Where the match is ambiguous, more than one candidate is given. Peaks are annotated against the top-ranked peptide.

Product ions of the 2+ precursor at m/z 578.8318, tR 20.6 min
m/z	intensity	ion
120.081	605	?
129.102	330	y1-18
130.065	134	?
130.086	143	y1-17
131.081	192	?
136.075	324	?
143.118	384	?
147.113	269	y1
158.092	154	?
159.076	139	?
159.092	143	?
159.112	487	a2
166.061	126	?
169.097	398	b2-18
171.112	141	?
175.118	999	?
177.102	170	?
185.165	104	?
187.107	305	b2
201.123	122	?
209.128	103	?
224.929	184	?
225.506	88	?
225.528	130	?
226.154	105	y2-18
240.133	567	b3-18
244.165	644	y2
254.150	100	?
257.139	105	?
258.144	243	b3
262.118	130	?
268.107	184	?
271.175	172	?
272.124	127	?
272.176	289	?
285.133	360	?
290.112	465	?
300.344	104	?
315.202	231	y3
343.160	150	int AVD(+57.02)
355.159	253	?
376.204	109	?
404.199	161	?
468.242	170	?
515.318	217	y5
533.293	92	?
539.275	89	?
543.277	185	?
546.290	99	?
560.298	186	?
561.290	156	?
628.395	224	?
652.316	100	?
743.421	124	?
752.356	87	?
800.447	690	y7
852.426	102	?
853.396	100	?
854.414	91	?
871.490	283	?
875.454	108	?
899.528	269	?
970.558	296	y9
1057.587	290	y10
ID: VSAVD(+57.02)LSLAPK, likely

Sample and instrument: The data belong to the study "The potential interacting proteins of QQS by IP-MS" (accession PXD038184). Sample: Arabidopsis thaliana. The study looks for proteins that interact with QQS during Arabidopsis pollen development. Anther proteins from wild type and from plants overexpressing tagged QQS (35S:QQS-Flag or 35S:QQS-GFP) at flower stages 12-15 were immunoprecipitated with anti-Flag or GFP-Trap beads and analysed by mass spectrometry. Sample conditions: material: anthers; time: flower stage 12-15; extract: immunoprecipitate. The proteins had been digested by trypsin. Spectra were recorded on LTQ using HCD fragmentation.